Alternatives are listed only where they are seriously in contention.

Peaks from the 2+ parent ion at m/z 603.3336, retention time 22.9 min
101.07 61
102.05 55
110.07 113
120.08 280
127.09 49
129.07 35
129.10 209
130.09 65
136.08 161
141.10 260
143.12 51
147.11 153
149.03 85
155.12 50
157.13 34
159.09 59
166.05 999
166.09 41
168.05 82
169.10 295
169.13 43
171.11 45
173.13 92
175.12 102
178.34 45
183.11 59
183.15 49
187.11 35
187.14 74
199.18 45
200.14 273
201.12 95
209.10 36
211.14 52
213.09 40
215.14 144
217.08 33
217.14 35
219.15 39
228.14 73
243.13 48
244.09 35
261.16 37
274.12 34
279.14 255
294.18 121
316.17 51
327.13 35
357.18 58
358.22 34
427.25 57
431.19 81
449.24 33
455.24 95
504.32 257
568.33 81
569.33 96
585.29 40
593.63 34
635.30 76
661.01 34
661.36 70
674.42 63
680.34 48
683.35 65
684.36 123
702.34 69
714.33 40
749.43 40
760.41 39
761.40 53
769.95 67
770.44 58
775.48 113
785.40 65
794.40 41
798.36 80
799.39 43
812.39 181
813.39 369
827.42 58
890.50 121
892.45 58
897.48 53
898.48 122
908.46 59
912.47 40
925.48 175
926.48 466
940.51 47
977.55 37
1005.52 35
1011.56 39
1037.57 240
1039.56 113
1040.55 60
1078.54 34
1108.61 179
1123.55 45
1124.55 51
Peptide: PAFDTGLPIFK
How sure: 99%
Modified residues: none; Intensity explained: 27%; Backbone bonds with an ion: 9 of 10; Protein match: Phosphate acetyltransferase (pta, Q9KT08); Position in protein: 320-330
Explained peaks: Imm-F at 120.08, y1-H2O at 129.10, y1-NH3 at 130.09, a2 at 141.10, y1 at 147.11, b2 at 169.10, y2 at 294.18, b3 at 316.17, b4 at 431.19, y4 at 504.32, y6 at 674.42, b7 at 702.34, y7 at 775.48, b8 at 799.39, y8 at 890.50, b9 at 912.47, y9 at 1037.57, y10 at 1108.61

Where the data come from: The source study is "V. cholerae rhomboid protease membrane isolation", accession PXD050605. The biological source of the sample is Vibrio cholerae O1 biovar El Tor str. N16961. Sample details: strain: N16961; material: membrane fraction; fraction: gel band 10. The protease here was trypsin. Measured on Orbitrap Fusion Lumos.